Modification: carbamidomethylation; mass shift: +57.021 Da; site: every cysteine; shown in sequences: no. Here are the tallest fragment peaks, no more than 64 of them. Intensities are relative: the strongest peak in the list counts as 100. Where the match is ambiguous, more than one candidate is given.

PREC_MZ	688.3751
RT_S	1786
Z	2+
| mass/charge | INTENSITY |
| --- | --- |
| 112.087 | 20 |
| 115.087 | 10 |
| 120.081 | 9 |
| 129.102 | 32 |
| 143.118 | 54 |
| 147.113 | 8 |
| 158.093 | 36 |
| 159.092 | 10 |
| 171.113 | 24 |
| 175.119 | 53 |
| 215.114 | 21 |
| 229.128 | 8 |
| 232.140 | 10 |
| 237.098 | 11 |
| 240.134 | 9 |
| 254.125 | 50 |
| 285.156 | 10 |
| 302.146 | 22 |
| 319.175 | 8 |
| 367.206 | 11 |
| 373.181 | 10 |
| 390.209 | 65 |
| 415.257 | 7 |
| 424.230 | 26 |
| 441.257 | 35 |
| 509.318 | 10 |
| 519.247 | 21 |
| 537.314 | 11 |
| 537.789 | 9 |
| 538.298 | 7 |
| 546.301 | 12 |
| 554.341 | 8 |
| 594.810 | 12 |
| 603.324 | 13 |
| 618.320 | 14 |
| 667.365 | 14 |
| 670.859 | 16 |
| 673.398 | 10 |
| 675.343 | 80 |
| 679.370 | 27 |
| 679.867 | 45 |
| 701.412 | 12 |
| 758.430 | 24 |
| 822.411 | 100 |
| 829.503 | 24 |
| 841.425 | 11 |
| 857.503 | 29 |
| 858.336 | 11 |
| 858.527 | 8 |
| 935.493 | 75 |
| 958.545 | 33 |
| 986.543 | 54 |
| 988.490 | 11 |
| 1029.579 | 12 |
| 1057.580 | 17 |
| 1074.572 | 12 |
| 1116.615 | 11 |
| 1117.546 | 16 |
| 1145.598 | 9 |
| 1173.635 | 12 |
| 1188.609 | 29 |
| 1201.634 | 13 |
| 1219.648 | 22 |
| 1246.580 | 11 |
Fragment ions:
175.119	y1
232.140	y2
319.175	y3
390.209	y4
519.247	y5
618.320	y6
675.343	y7
822.411	y8
935.493	y9
546.301	y10²⁺
603.324	y11²⁺
171.113	b2
285.156	b3
441.257	b4
554.341	b5
701.412	b6
758.430	b7
857.503	b8
986.543	b9
1057.580	b10
1201.634	b12
158.093	y1-NH3
215.114	y2-NH3
302.146	y3-NH3
373.181	y4-NH3
1074.572	y10-NH3
537.789	y10-NH3²⁺
1188.609	y11-NH3
594.810	y11-NH3²⁺
424.230	b4-NH3
537.314	b5-NH3
143.118	a2
829.503	a8
958.545	a9
1029.579	a10
1173.635	a12
679.370	parent-H2O²⁺
679.867	parent-NH3²⁺
112.087	Imm-R-NH3
120.081	Imm-F
Interpretation: AVNRLFGVEASGR 0.99
Mods: none; Molecular formula: C59H98N20O18; Calculated monoisotopic mass: 1374.7368 Da; Error: -0.8 ppm; Intensity explained: 77%; Bonds covered: 11 of 12

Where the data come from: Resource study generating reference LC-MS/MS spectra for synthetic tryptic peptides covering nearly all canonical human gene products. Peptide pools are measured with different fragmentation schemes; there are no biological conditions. Sample conditions: run type: standard. Tandem mass spectra were obtained by HCD. These are synthetic peptides, not a digest.